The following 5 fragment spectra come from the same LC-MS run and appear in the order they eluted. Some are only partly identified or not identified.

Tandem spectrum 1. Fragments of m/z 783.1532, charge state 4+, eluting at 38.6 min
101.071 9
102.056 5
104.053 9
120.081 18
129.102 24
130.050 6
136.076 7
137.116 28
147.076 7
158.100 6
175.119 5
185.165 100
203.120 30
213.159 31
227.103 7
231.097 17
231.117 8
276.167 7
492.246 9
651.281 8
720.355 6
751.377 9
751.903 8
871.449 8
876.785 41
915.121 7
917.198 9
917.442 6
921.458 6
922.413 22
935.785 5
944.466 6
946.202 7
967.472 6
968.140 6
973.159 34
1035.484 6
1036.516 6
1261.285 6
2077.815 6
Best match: LVSSDPEINTKKINPENSKLSDLDSETR
Confidence in the match: good, 90%
PTMs: none
Observed mass: 3128.584 Da
Fragment annotation:
- 175.12: y(1)
- 276.17: y(2)
- 492.25: y(4)
- 720.36: y(6)
- 922.41: y(8)
- 1035.48: y(9)
- 876.79: y(23)+++
- 915.12: y(24)+++
- 973.16: y(26)+++
- 213.16: b(2)
- 185.17: a(2)
- 227.10: PE internal
- 231.10: ET internal
- 102.06: imm E

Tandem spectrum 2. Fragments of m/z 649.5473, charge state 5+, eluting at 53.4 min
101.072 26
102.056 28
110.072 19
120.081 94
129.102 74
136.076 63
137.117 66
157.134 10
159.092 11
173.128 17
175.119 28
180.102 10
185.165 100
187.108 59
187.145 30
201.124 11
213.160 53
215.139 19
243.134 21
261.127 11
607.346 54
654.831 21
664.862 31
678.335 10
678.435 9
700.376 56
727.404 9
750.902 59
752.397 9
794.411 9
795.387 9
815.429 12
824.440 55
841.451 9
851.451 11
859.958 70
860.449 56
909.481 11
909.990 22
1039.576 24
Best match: VLENAEGARTTPSVVAFTADGERLVGMPAKR at M+1
Confidence in the match: good, 90%
PTMs: none
Observed mass: 3242.700 Da (M+1 peak)
Fragment annotation:
- 175.12: y(1)
- 607.35: y(11)++
- 664.86: y(12)++
- 700.38: y(13)++
- 750.90: y(14)++
- 824.44: y(15)++
- 859.96: y(16)++
- 909.48: y(17)++
- 213.16: b(2)
- 815.43: y(15)-H2O++
- 851.45: y(16)-NH3++
- 654.83: b(13)-H2O++
- 185.17: a(2)
- 187.11: SV internal
- 215.14: LE-CO internal
- 243.13: LE internal
- 102.06: imm E
- 120.08: imm F
- 909.99: y(17)++ iso1

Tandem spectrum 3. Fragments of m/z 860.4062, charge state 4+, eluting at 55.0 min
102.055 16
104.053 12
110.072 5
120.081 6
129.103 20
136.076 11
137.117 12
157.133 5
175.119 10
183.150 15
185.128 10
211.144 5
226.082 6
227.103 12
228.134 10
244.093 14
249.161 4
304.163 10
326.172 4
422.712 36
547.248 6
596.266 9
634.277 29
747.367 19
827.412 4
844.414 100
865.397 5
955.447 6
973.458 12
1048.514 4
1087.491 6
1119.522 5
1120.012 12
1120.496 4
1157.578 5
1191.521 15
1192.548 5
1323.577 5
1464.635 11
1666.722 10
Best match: LAEQAERYDDMAAAMKNVTELNEPLSNEER at M+1
Confidence in the match: good, 90%
PTMs: none
Observed mass: 3437.596 Da (M+1 peak)
Fragment annotation:
- 175.12: y(1)
- 304.16: y(2)
- 547.25: y(4)
- 634.28: y(5)
- 747.37: y(6)
- 844.41: y(7)
- 422.71: y(7)++
- 973.46: y(8)
- 1087.49: y(9)
- 185.13: b(2)
- 1191.52: b(10)
- 596.27: b(10)++
- 1464.64: b(13)
- 1666.72: b(15)
- 1119.52: b(20)++
- 865.40: b(23)+++
- 955.45: y(8)-H2O
- 157.13: a(2)
- 183.15: PL-CO internal
- 211.14: PL internal
- 226.08: NE-H2O internal
- 227.10: EP internal
- 228.13: LN internal
- 244.09: NE internal
- 102.06: imm E
- 104.05: imm M
- 136.08: imm Y

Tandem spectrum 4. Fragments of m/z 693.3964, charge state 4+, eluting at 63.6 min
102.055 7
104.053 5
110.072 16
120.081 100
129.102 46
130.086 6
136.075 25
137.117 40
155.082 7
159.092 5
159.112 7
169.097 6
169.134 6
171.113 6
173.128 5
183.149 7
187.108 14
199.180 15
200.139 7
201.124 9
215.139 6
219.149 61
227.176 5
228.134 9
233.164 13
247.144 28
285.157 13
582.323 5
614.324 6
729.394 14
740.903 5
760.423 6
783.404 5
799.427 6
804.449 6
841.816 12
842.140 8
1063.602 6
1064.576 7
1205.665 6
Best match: VFIGNLNTLVVKKSDVEAIFSKYGK at M+1
Confidence in the match: tentative, 60%
Observed mass: 2769.556 Da (M+1 peak)
Fragment annotation:
- 582.32: y(5)
- 729.39: y(6)
- 1063.60: y(19)++
- 1205.67: y(22)++
- 841.82: y(23)+++
- 247.14: b(2)
- 129.10: y(1)-H2O
- 130.09: y(1)-NH3
- 187.11: y(2)-NH3
- 219.15: a(2)
- 171.11: IG internal
- 200.14: NL-CO internal
- 215.14: TL internal
- 228.13: NL internal
- 285.16: IGN internal
- 102.06: imm E
- 120.08: imm F
- 136.08: imm Y

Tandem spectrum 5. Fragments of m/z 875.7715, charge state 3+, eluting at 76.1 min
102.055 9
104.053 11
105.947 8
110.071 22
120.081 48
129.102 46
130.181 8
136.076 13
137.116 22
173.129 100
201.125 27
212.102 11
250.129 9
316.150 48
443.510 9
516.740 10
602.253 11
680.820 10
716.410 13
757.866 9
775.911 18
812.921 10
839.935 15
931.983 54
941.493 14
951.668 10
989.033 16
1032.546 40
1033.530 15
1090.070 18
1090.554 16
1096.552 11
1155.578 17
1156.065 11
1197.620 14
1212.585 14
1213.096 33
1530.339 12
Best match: SLDMDSIIAEVKAQ[Deamidated]YEDIANRSR
Confidence in the match: tentative, 60%
Other contenders: SLDMDSIIAEVKAQYEDIAN[Deamidated]RSR, speculative, 30%
The fragments leave the site open.
Observed mass: 2624.293 Da
Fragment annotation for the leading candidate:
- 716.41: y(6)
- 775.91: y(13)++
- 989.03: y(17)++
- 1032.55: y(18)++
- 1090.07: y(19)++
- 1155.58: y(20)++
- 1213.10: y(21)++
- 201.13: b(2)
- 316.15: b(3)
- 173.13: a(2)
- 102.06: imm E
- 104.05: imm M
- 136.08: imm Y

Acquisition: The sample was sourced from Homo sapiens. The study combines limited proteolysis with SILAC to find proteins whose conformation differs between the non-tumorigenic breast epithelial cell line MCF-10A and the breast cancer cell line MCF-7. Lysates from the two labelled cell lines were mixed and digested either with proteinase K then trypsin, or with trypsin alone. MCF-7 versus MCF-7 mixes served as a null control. Conditions of this sample: strain: MCF-7; material: cell lysate; method: SILAC, Q Exactive; silac pair: MCF-7 vs MCF-7 control. Cleavage enzyme: trypsin. Fragmentation was done with HCD.